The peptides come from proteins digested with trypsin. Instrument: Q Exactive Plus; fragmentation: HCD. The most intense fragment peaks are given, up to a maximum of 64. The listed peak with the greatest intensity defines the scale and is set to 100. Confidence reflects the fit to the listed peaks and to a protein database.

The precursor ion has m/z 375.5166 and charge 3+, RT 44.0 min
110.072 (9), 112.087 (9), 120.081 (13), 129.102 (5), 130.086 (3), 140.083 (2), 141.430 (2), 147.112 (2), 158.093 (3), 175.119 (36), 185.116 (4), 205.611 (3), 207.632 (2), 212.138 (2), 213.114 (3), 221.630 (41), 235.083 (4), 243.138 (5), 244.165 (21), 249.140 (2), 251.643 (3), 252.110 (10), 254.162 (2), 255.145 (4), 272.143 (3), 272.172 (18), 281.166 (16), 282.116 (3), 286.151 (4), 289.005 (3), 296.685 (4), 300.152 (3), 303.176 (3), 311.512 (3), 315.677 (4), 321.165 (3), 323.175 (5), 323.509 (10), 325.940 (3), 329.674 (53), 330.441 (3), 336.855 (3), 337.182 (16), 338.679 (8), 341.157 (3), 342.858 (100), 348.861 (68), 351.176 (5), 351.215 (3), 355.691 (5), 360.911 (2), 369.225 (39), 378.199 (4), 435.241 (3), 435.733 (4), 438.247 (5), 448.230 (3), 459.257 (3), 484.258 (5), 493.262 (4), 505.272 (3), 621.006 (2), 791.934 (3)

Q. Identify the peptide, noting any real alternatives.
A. RERFS[Phospho]PPR [0.99]

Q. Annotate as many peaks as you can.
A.
175.12 → y1
272.17 → y2
369.23 → y3
185.12 → y3++
286.15 → b2
221.63 → b3++
158.09 → y1-NH3
254.16 → y2-H2O
255.15 → y2-NH3
351.22 → y3-H2O
438.25 → y4-H3PO4
435.73 → y7-H3PO4++
213.11 → b3-NH3++
329.67 → b5-H3PO4++
378.20 → b6-H3PO4++
342.86 → p-H3PO4+++
112.09 → Imm-R-NH3
120.08 → Imm-F

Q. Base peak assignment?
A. The signal at m/z 342.858 corresponds to p-H3PO4+++, namely the whole peptide after loss of phosphoric acid.

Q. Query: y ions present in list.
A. y1, y2 and y3.

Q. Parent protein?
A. Serrate RNA effector molecule homolog (SRRT, Q9BXP5), residues 63 to 70.

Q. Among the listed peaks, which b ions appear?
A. b2 and b3.